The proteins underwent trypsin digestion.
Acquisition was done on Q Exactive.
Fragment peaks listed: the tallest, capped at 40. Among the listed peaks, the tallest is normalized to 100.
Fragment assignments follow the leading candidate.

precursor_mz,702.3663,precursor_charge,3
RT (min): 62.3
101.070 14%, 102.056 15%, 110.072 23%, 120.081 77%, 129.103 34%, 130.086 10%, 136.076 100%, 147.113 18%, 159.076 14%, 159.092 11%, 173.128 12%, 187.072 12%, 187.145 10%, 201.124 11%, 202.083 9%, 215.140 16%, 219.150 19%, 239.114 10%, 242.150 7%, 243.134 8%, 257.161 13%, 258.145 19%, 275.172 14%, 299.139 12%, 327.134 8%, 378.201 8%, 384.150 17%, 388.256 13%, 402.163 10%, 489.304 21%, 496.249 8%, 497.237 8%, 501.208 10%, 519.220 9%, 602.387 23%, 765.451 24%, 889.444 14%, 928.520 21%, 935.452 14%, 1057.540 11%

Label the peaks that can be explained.
ion	m/z
y1 +K	147.113
y2 +Q	275.172
y3 +L	388.256
y4 +T	489.304
y5 +L	602.387
y6 +Y	765.451
y7 +Y	928.520
b8	935.452
y1-H2O	129.103
y1-NH3	130.086
y2-H2O	257.161
y2-NH3	258.145
internal-LS-CO	173.128
internal-TL-CO	187.145
internal-LS	201.124
internal-SN	202.083
internal-TL	215.140
internal-LQ	242.150
internal-LE	243.134
internal-YY-CO	299.139
internal-YY	327.134
internal-YLT	378.201
imm Q	101.070
imm E	102.056
imm F	120.081
imm Y	136.076

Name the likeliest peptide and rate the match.
FKEDTLSNLEYYLTLQK 0.99

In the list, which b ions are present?
b8.